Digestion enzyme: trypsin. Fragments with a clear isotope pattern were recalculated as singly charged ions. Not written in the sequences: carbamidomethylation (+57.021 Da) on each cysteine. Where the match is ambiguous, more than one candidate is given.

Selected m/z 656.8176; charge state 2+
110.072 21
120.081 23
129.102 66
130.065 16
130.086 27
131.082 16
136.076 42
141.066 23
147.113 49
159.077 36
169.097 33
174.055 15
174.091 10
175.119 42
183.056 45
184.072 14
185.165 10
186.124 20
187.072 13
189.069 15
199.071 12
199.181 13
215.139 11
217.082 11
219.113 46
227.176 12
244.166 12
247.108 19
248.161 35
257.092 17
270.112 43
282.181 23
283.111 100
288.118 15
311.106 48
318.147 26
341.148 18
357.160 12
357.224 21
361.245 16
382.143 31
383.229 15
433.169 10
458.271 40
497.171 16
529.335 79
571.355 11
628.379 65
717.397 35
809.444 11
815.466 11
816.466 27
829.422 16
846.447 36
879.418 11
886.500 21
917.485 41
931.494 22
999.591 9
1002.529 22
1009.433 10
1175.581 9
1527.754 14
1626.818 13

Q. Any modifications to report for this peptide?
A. Yes, it bears oxidation on M1.

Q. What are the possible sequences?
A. {"M[Oxidation]YADVGMPAITK": 0.99}

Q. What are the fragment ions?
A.
m/z 129.10: y1-H2O
m/z 130.09: y1-NH3
m/z 136.08: Imm-Y
m/z 147.11: y1
m/z 247.11: b2-CH4SO
m/z 248.16: y2
m/z 282.18: internal-PAI
m/z 283.11: a2
m/z 311.11: b2
m/z 318.15: b3-CH4SO
m/z 357.16: internal-GMPA
m/z 361.25: y3
m/z 382.14: b3
m/z 383.23: internal-PAIT
m/z 433.17: b4-CH4SO
m/z 497.17: b4
m/z 529.34: y5
m/z 717.40: y7
m/z 816.47: y8
m/z 931.49: y9
m/z 1002.53: y10